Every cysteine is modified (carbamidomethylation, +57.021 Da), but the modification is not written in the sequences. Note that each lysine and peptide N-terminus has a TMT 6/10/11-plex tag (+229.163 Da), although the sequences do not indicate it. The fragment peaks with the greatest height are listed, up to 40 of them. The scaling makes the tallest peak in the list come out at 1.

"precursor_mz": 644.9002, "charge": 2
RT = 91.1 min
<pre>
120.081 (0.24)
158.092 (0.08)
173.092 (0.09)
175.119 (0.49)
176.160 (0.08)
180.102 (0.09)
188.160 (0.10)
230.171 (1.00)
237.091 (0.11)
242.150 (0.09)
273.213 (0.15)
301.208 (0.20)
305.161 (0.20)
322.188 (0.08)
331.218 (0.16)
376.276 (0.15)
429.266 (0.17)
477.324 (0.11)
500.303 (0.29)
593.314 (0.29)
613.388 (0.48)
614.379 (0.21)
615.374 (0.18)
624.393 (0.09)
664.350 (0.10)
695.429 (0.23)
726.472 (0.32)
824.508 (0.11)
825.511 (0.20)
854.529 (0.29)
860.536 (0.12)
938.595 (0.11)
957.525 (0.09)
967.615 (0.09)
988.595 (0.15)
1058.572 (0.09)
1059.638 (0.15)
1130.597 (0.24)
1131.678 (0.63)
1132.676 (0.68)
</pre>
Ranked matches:
- AQALLQLFR (very strong)
Elemental formula: C57[13C]4H102N15[15N]O14 | Precursor mass error: -0.6 ppm | Matched intensity: 50% | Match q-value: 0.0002 | Stretches of unproven order: none
Fragment assignments: 230.171 is tag ion, 175.119 is y1+, 613.388 is b4+, 726.472 is b5+, 500.303 is b3+, 854.529 is b6+, 120.081 is imm F, 301.208 is b1+, 305.161 is y2-NH3+, 429.266 is b2+, 273.213 is a1+, 988.595 is y8+, 860.536 is y7+, 967.615 is b7+, 322.188 is y2+, 158.092 is y1-NH3+
Further peaks fit a co-eluting peptide: TFDAFTK/2 at m/z 644.37, with 376.276 is y1+, 477.324 is y2+, 593.314 is b3+, 624.393 is y3+, 664.350 is b4+, 695.429 is y4+, 957.525 is y6+

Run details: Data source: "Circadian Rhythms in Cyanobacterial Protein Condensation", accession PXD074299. The analysed material came from Synechococcus elongatus PCC 7942 = FACHB-805. Experimental condition: strain: PCC 7942; time: dusk; extract: insoluble pellet fraction. Proteolysis: trypsin. Acquisition details: instrument Orbitrap Fusion Lumos, fragmentation HCD.